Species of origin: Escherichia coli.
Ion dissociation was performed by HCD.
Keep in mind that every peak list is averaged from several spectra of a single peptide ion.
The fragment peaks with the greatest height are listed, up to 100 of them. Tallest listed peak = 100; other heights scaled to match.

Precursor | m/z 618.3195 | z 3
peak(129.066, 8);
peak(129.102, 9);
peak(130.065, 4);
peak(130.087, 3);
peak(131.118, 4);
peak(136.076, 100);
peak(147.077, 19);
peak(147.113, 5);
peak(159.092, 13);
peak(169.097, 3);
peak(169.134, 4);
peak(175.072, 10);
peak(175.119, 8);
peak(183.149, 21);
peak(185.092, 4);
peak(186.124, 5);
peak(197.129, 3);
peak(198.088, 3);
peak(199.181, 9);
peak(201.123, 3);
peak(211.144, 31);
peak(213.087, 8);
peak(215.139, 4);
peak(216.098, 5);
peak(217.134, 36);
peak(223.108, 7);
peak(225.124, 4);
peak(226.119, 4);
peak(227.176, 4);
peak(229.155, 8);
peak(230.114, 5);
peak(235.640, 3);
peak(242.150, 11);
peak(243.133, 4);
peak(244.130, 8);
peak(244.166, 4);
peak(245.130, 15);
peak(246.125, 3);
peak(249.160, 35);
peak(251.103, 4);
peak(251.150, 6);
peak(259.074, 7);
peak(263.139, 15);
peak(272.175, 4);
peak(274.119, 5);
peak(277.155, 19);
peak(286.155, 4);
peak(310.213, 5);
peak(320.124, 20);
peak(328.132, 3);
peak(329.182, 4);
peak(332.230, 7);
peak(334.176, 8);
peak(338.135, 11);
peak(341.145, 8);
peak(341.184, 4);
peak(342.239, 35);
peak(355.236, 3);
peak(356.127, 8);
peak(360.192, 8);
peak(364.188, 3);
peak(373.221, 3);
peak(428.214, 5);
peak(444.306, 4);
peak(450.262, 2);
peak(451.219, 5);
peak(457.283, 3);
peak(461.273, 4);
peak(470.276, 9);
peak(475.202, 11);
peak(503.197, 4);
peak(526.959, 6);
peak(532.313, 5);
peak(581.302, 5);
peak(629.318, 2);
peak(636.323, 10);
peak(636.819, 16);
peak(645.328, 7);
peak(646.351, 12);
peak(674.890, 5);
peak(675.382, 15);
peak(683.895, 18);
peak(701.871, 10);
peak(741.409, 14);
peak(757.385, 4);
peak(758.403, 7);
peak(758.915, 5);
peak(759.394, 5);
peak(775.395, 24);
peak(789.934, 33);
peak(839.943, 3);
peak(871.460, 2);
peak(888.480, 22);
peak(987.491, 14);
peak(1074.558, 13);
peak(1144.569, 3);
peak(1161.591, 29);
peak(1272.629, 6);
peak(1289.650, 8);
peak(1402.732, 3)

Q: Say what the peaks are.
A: y1-H2O+ 129.10; y1-NH3+ 130.09; imm Y 136.08; a2+ 147.08; y1+ 147.11; imm W 159.09; b2+ 175.07; b3-H2O+ 320.12; internal-IQS 329.18; y3+ 332.23; b3+ 338.14; internal-LIQ 355.24; internal-SYL 364.19; internal-IENA 428.21; b4+ 451.22; y4+ 461.27; y5+ 532.31; y10++ 581.30; y11-H2O++ 636.32; y11-NH3++ 636.82; y11++ 645.33; y6+ 646.35; y12++ 701.87; y7-H2O+ 757.39; y7+ 775.40; y14++ 839.94; y8-NH3+ 871.46; y8+ 888.48; y9+ 1074.56; y10-NH3+ 1144.57; y10+ 1161.59; y11-NH3+ 1272.63; y11+ 1289.65; y12+ 1402.73

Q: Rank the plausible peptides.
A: SSYLIQSWIENAEGKK
Confidence: 99%